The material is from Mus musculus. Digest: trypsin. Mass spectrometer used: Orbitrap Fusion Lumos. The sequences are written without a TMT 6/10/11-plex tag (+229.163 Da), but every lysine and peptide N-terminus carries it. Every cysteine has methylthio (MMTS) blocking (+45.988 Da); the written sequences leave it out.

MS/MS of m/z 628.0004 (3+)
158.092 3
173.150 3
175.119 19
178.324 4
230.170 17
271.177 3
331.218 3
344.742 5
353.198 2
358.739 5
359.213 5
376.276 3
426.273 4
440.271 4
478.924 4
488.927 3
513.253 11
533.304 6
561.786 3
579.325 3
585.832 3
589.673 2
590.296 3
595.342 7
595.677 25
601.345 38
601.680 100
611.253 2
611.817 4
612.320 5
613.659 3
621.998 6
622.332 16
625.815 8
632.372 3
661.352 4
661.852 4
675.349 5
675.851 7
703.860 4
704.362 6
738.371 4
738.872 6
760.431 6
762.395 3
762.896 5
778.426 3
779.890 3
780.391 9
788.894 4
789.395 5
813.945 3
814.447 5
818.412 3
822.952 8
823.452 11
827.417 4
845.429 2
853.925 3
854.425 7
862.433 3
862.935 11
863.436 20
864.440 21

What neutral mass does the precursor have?
Multiplying (m/z − 1.00728) by 3 gives a neutral mass of 1880.979 Da.

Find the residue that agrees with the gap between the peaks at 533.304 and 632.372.
The step is 99.068; valine (V) has residue mass 99.068 and matches it.

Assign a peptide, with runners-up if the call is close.
EKYY(ph)GAVGSTLR (prob. 85%); alternatively EKY(ph)YGAVGSTLR (prob. 15%)
Too few site-determining ions to place the modification firmly.

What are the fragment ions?
158.092 (y1-NH3), 175.119 (y1), 230.170 (intact tag), 271.177 (y2-NH3), 331.218 (a1), 358.739 (b2(2+)), 359.213 (b1), 440.271 (b3(2+)), 533.304 (y5), 561.786 (b4(2+)), 590.296 (b5(2+)), 595.342 (precursor-H3PO4(3+)), 621.998 (precursor-H2O(3+)), 622.332 (precursor-NH3(3+)), 625.815 (b6(2+)), 632.372 (y6), 675.349 (b7(2+)), 675.851 (b7(2+) isotope), 703.860 (b8(2+)), 704.362 (b8(2+) isotope), 738.371 (b9-H2O(2+)), 738.872 (b9-H2O(2+) isotope), 760.431 (y8), 762.395 (y11(2+)), 788.894 (b10-H2O(2+)), 789.395 (b10-H2O(2+) isotope), 845.429 (b11-H2O(2+))

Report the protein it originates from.
Titin (Ttn, A2ASS6), residues 32425 to 32436.

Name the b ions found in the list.
b1, b2, b3, b4, b5, b6, b7 and b8.